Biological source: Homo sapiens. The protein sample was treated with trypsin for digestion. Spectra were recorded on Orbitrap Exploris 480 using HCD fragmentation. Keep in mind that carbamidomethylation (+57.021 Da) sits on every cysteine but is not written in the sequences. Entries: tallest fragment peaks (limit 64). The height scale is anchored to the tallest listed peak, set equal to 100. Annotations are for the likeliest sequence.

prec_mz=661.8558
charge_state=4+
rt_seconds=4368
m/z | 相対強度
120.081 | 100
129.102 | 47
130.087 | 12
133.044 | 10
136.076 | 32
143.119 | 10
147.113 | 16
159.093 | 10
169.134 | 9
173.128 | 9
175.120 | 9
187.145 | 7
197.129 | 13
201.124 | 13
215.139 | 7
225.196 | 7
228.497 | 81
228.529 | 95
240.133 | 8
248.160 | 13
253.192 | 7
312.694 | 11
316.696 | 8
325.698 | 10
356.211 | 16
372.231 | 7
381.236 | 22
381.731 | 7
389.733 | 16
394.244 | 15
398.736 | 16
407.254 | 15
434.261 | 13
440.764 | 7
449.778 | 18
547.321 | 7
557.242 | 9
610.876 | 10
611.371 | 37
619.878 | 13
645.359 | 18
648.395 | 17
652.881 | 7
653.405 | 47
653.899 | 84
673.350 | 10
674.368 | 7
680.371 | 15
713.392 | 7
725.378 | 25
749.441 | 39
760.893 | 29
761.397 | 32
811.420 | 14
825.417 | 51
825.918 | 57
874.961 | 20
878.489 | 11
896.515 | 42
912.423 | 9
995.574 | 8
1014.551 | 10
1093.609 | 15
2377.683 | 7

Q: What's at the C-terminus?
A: K = lysine.

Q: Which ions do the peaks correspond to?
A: 147.113 is y1 +K, 248.160 is y2 +T, 434.261 is y4 +SV, 648.395 is y6 +TL, 749.441 is y7 +T, 896.515 is y8 +F, 995.574 is y9 +V, 673.350 is b6, 1093.609 is b10, 645.359 is b12^2 +PV, 725.378 is b13^2 +C, 760.893 is b14^2 +A, 825.417 is b15^2 +E, 874.961 is b16^2 +V, 129.102 is y1-18, 130.087 is y1-17, 878.489 is y8-18, 240.133 is b2-17, 120.081 is b2-18^2, 557.242 is int PVCAE, 133.044 is C(cam) immonium, 761.397 is b14^2 13C, 825.918 is b15^2 13C

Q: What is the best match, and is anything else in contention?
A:
#1 KQLDSTIGIHPVCAEVFTTLSVTK | almost certain, 99%

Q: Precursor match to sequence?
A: Taking 661.8558 as the calculated m/z, the error equals 0.0 ppm.